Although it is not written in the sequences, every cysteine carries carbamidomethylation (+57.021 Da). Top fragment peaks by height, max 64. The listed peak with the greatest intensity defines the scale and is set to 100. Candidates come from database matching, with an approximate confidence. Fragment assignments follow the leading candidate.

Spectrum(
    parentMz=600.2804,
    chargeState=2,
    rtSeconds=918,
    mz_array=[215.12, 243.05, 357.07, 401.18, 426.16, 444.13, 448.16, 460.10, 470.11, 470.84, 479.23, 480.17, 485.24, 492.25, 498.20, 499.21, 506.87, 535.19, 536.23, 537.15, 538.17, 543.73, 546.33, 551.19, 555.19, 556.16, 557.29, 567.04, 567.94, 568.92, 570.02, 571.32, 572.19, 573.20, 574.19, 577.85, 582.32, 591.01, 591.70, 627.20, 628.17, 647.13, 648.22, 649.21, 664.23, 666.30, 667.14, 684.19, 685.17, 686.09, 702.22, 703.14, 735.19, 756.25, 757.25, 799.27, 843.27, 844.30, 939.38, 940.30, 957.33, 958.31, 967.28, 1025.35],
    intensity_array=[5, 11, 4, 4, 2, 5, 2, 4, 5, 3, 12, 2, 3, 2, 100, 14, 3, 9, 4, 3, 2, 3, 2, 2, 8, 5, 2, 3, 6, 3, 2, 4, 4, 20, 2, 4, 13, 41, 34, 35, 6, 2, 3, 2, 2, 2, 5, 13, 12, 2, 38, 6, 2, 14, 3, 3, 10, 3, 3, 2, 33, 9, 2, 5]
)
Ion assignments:
401.18  y3
498.20  y4
627.20  y5
756.25  y6
843.27  y7
957.33  y8
479.23  y8²⁺
543.73  y9²⁺
243.05  b2
357.07  b3
444.13  b4
573.20  b5
702.22  b6
799.27  b7
1025.35  b9
939.38  y8-H2O
426.16  b4-H2O
555.19  b5-H2O
684.19  b6-H2O
215.12  a2
535.19  y9-H2O²⁺ or y9-NH3²⁺
591.01  prec-H2O²⁺
499.21  y4 13C
574.19  b5 13C
628.17  y5 13C
703.14  b6 13C
757.25  y6 13C
844.30  y7 13C
958.31  y8 13C
Best match: LENSEEPPER
How sure: 0.99
Modified residues: none
Molecular formula: C49H78N14O21
Calculated monoisotopic mass: 1198.5466 Da
Bond coverage: 8 of 9
Observed mass: 1198.546 Da

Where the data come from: The mass spectrometer used was Orbitrap Fusion ETD, with CID as the fragmentation method. The fragment scans are low resolution (about ±0.5 m/z). No biological sample was used; the peptides were synthesised.